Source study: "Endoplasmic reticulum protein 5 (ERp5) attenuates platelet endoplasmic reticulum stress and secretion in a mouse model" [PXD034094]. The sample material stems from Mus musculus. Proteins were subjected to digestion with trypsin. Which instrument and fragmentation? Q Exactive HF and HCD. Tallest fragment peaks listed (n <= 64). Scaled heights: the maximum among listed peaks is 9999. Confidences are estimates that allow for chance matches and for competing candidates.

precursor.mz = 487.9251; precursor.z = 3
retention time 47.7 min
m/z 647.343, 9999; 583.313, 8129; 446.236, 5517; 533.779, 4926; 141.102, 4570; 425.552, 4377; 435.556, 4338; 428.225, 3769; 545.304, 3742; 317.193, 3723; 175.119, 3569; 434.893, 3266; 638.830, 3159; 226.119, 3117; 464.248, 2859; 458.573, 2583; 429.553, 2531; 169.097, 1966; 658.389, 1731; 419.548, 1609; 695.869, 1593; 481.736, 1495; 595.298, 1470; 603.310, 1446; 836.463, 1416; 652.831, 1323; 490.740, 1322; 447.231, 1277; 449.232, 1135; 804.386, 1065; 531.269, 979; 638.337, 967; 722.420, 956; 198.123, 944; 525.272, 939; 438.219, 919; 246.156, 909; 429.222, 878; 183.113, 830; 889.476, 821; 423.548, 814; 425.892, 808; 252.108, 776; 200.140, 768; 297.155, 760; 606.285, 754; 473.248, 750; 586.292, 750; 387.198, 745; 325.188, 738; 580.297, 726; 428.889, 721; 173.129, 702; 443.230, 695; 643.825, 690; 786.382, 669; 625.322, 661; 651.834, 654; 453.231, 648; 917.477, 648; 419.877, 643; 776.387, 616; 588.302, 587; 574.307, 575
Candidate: no reliable match